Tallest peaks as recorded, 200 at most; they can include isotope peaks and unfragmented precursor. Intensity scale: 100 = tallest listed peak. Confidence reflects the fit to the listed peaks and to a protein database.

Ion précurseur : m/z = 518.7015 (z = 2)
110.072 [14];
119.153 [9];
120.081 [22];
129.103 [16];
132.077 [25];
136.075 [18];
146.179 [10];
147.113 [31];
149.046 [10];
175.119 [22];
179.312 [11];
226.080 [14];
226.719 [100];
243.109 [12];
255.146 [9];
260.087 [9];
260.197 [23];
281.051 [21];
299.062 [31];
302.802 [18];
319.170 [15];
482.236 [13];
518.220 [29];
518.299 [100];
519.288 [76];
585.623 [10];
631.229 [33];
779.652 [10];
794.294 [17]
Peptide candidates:
- NQYC(mmts)YGSR - confident
Monoisotopic mass: 1035.3902 Da | Explained intensity: 20% | Bonds covered: 5 of 7 | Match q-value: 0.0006 | Residues whose order the peaks leave open: N1-Q2, G6-S7
Assigned peaks:
  136.075 imm. Y
  175.119 y(1)
  226.080 b(2)-17
  243.109 b(2)
  319.170 y(3)
  482.236 y(4)
  631.229 y(5)
  794.294 y(6)

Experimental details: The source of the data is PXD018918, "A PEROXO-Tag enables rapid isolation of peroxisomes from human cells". Taxonomy: Homo sapiens. Recorded for this sample: strain: HEK293T; material: whole-cell lysate; extract: none (whole-cell digest); pool: Control-PEROXO and HA-PEROXO cells combined, high pH fractionated. The proteins were cleaved with trypsin. Source instrument: Q Exactive HF-X.